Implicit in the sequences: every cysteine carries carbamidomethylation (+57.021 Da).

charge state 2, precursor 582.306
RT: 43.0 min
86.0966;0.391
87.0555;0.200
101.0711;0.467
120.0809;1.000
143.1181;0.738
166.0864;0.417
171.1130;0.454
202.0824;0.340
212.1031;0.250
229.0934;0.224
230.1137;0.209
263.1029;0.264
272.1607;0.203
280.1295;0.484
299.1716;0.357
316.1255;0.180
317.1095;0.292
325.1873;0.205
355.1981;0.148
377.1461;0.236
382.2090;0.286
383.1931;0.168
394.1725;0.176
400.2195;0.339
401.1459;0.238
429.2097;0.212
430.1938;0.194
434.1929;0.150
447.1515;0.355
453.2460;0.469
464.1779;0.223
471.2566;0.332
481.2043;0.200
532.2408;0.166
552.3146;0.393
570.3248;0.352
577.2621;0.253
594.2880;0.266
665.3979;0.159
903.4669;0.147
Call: GLQTAVLSNNF
Certainty: 99%
Modified residues: none
Chemical formula: C51H82N14O17
Intensity explained: 84%
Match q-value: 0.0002
Precursor neutral mass: 1162.597 Da
Peak labels:
- Imm-L/I, 86.0966
- Imm-N, 87.0555
- Imm-Q, 101.0711
- Imm-F, 120.0809
- a2, 143.1181
- y1, 166.0864
- b2, 171.1130
- SN internal, 202.0824
- QT-H2O internal, 212.1031
- NN internal, 229.0934
- QT internal, 230.1137
- y2-NH3, 263.1029
- TAV internal, 272.1607
- y2, 280.1295
- b3, 299.1716
- SNN internal, 316.1255
- y3-NH3, 377.1461
- b4-H2O, 382.2090
- b4-NH3, 383.1931
- y3, 394.1725
- b4, 400.2195
- LSNN internal, 429.2097
- b5-H2O, 453.2460
- y4-NH3, 464.1779
- b5, 471.2566
- y4, 481.2043
- b6-H2O, 552.3146
- b6, 570.3248
- y5-NH3, 577.2621
- y5, 594.2880
- b7-H2O, 665.3979

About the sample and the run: Sample source (organism): Homo sapiens. Recorded for this sample: material: cell lysate affinity pull-down; extract: anti-HA pull-down. Cleavage enzyme: trypsin. Precursors were fragmented using HCD; instrument: Orbitrap Fusion Lumos.